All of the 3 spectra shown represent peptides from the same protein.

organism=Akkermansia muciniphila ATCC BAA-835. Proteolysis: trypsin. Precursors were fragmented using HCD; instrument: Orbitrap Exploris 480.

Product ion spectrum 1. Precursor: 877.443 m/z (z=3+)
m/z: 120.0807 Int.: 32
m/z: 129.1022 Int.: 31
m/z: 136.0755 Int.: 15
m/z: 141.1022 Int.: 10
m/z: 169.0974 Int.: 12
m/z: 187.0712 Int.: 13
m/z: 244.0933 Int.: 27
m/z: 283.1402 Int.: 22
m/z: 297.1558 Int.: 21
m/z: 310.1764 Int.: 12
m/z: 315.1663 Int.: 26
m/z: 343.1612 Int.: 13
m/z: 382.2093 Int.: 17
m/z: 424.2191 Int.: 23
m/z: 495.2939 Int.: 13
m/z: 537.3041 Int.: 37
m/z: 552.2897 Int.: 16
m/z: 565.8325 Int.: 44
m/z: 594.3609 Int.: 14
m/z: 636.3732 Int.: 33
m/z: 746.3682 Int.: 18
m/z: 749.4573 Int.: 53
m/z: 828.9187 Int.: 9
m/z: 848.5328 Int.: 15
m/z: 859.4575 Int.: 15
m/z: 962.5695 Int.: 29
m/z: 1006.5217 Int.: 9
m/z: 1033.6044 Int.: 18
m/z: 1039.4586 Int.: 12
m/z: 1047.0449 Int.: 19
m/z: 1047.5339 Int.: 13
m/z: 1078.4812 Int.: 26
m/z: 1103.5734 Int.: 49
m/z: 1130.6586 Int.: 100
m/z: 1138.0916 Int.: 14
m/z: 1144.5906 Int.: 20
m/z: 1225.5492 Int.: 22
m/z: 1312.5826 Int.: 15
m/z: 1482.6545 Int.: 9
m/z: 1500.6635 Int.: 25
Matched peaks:
m/z 120.0807: imm F
m/z 129.1022: y1-H2O
m/z 136.0755: imm Y
m/z 141.1022: internal PA-CO
m/z 169.0974: internal PA
m/z 187.0712: b2
m/z 244.0933: b3
m/z 283.1402: internal PAN
m/z 310.1764: y2
m/z 315.1663: a4
m/z 343.1612: b4
m/z 382.2093: internal PANV
m/z 424.2191: y3
m/z 495.2939: internal PANVL
m/z 537.3041: y4
m/z 565.8325: y10++
m/z 594.3609: internal PANVLV
m/z 636.3732: y5
m/z 749.4573: y6
m/z 848.5328: y7
m/z 962.5695: y8
m/z 1033.6044: y9
m/z 1078.4812: b10
m/z 1130.6586: y10
m/z 1144.5906: y20++
m/z 1225.5492: b11
m/z 1312.5826: b12
m/z 1482.6545: b14-H2O
m/z 1500.6635: b14
Top hit: ADGVTYDREAFSSTPANVLVLNYK 0.99
Looks chimeric with: IKEEAEKAKIALSSTQSYDISLPFITADASGPK/4 at m/z 877.97, with y8 746.3682, y9 859.4575, y10 1006.5217, y11 1103.5734

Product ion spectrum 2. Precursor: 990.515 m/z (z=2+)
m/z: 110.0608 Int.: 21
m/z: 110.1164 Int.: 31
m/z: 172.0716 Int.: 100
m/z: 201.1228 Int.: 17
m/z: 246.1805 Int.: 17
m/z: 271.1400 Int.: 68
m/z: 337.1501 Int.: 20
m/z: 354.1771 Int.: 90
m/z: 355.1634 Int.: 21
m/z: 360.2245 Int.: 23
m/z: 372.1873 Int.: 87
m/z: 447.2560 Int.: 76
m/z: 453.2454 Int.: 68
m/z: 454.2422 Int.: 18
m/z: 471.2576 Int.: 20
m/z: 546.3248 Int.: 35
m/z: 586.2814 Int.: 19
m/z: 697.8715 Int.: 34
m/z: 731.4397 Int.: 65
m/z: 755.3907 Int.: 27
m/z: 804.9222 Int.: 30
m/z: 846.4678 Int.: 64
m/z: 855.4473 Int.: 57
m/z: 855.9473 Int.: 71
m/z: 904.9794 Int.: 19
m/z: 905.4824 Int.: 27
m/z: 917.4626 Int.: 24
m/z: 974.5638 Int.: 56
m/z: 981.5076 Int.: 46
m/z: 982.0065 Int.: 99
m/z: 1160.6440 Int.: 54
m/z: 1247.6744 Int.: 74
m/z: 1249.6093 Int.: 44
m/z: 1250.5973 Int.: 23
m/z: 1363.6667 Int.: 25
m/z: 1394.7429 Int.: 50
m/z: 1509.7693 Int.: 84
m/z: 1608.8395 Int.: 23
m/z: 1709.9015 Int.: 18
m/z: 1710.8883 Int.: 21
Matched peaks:
m/z 172.0716: b2
m/z 201.1228: internal VT
m/z 246.1805: y2
m/z 271.1400: b3
m/z 354.1771: b4-H2O
m/z 355.1634: b4-NH3
m/z 360.2245: y3
m/z 372.1873: b4
m/z 447.2560: y4
m/z 453.2454: b5-H2O
m/z 471.2576: b5
m/z 546.3248: y5
m/z 586.2814: b6
m/z 697.8715: y12++
m/z 731.4397: y7
m/z 755.3907: y13++
m/z 804.9222: y14++
m/z 846.4678: y8
m/z 855.4473: y15++
m/z 855.9473: y15++ 13C
m/z 904.9794: y16++
m/z 905.4824: y16++ 13C
m/z 917.4626: b17++
m/z 974.5638: y9
m/z 981.5076: precursor-H2O++
m/z 982.0065: precursor-NH3++
m/z 1160.6440: y10
m/z 1247.6744: y11
m/z 1394.7429: y12
m/z 1509.7693: y13
m/z 1608.8395: y14
Top hit: GNVTVDFSWKDGKVSNVK 0.99

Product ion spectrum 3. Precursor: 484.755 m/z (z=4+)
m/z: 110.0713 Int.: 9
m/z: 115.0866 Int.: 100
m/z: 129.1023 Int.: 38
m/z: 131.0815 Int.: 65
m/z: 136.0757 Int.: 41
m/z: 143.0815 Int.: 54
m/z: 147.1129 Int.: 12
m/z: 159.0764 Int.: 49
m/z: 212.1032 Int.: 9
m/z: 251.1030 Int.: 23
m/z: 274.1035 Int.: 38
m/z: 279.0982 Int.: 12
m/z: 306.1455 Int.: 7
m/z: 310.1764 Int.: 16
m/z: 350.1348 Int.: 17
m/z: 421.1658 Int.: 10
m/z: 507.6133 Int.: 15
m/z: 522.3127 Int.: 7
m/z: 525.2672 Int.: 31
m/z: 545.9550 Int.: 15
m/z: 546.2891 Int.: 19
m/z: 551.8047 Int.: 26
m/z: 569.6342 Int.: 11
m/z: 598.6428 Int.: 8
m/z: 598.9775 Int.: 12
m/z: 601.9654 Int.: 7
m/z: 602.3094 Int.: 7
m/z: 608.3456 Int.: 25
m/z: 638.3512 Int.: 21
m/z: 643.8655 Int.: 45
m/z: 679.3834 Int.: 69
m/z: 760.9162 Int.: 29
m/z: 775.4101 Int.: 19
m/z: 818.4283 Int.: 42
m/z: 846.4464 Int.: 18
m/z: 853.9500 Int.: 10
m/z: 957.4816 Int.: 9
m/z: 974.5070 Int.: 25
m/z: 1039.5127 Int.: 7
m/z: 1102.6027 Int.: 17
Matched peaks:
m/z 110.0713: imm H
m/z 115.0866: a2
m/z 129.1023: y1-H2O
m/z 131.0815: internal AS-CO
m/z 136.0757: imm Y
m/z 143.0815: b2
m/z 147.1129: y1
m/z 159.0764: internal AS
m/z 212.1032: b3-H2O
m/z 251.1030: internal DY-CO
m/z 274.1035: internal SAD
m/z 279.0982: internal DY
m/z 306.1455: internal YAA
m/z 310.1764: y2
m/z 350.1348: internal ADY
m/z 507.6133: y13+++
m/z 525.2672: y4
m/z 545.9550: y14+++
m/z 546.2891: y14+++ 13C
m/z 551.8047: y9++
m/z 569.6342: y15+++
m/z 598.6428: y16+++
m/z 598.9775: y16+++ 13C
m/z 608.3456: y10++
m/z 638.3512: y5
m/z 643.8655: y11++
m/z 679.3834: y12++
m/z 760.9162: y13++
m/z 775.4101: y6
m/z 818.4283: y14++
m/z 846.4464: y7
m/z 853.9500: y15++
m/z 957.4816: y8-NH3
m/z 974.5070: y8
m/z 1102.6027: y9
Top hit: AASADYAALKQAHISQYK 0.99

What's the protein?
Glycosyl hydrolase (Amuc_1120, B2UR61).

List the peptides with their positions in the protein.
ADGVTYDREAFSSTPANVLVLNYK (161-184), AASADYAALKQAHISQYK (286-303), GNVTVDFSWKDGKVSNVK (742-759).

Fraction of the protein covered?
8% of the protein: 60 of 796 residues.